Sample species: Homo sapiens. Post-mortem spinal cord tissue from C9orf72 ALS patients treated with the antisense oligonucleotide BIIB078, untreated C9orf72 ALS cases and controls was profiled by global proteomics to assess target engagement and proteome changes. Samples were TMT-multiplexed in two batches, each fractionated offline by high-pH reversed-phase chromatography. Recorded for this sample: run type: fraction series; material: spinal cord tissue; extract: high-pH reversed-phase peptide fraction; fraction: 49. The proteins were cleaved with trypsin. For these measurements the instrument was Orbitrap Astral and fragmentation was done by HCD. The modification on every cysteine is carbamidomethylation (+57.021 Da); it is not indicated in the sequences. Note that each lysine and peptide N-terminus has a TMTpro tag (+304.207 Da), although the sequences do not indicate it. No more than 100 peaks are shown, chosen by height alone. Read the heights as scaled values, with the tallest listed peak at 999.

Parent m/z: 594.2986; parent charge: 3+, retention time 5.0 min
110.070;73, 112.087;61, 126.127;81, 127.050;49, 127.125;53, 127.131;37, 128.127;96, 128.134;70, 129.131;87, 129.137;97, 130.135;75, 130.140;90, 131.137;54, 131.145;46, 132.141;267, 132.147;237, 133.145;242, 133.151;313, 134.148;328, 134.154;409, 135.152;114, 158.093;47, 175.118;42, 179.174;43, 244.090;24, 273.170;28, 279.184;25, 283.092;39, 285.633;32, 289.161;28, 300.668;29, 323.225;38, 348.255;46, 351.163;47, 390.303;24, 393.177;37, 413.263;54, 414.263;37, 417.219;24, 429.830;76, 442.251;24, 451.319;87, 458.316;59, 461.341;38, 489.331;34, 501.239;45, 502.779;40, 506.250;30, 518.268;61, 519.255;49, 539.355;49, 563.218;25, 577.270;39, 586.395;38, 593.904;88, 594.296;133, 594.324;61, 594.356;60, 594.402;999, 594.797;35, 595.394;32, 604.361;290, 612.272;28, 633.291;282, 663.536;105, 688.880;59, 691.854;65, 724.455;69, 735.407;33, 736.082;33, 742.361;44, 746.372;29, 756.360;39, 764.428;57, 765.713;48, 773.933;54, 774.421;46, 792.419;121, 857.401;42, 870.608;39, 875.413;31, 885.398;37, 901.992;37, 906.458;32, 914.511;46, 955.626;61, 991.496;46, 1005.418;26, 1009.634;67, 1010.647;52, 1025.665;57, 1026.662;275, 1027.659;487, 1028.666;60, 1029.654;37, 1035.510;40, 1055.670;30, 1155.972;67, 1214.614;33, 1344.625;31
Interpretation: ALDMGNEIDTQNR
Assignment confidence: near certain
Modified residues: only the fixed ones; Chemical formula: C66[13C]7H122N20[15N]2O27S; Monoisotopic mass: 1779.8746 Da; Error: -0.4 ppm; Cleavages seen: 11 of 12; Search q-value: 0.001; Protein's organism: Homo sapiens; Measured neutral mass: 1779.874 Da
Peak assignments: 134.154 reporter, 134.148 reporter, 133.151 reporter, 604.361 b3, 633.291 y5, 132.141 reporter, 133.145 reporter, 132.147 reporter, 594.296 p^3, 792.419 b5, 135.152 reporter, 129.137 reporter, 128.127 reporter, 130.140 reporter, 129.131 reporter, 126.127 reporter, 130.135 reporter, 128.134 reporter, 112.087 imm(R-NH3), 518.268 y4, 764.428 a5, 131.137 reporter, 127.125 reporter, 158.093 y1-NH3, 131.145 reporter, 774.421 b5-H2O, 348.255 a1, 501.239 y4-NH3, 175.118 y1, 857.401 y7-H2O, 1035.510 b7, 461.341 a2, 127.131 reporter, 393.177 y10^3, 489.331 b2, 735.407 b4, 906.458 b6, 875.413 y7, 746.372 y6, 289.161 y2, 417.219 y3